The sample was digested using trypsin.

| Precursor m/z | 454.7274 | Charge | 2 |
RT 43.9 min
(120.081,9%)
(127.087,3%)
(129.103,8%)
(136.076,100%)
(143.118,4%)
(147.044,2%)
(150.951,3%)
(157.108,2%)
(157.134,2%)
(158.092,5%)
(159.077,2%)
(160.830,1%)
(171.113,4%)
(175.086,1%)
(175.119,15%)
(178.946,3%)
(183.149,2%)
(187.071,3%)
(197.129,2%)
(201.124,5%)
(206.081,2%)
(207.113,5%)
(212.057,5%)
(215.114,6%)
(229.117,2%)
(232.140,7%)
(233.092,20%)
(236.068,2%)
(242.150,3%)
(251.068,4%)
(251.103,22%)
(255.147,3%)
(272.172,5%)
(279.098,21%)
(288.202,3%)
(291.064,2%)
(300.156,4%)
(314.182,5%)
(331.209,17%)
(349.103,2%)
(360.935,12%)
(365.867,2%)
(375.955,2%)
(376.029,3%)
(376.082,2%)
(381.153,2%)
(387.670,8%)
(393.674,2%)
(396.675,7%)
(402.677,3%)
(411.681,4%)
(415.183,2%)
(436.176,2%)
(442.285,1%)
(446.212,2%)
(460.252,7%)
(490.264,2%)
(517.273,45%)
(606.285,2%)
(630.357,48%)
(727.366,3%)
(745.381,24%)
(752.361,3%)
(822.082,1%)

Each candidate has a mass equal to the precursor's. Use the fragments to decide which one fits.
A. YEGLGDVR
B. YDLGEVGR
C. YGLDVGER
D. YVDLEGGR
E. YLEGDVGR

Candidate B, YDLGEVGR.

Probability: 99%
Explained peaks: y1 = 175.119, y2 = 232.140, y3 = 331.209, y4 = 460.252, y5 = 517.273, y6 = 630.357, y7 = 745.381, b2 = 279.098, y1-H2O = 157.108, y1-NH3 = 158.092, y2-NH3 = 215.114, y3-NH3 = 314.182, y7-H2O = 727.366, a2 = 251.103, precursor-NH3++ = 446.212, int(LG-CO) = 143.118, int(GE-CO) = 159.077, int(LG) = 171.113, int(GE) = 187.071, int(DL-CO) = 201.124, int(DL) = 229.117, int(LGE) = 300.156, int(DLGE) = 415.183, immonium Y = 136.076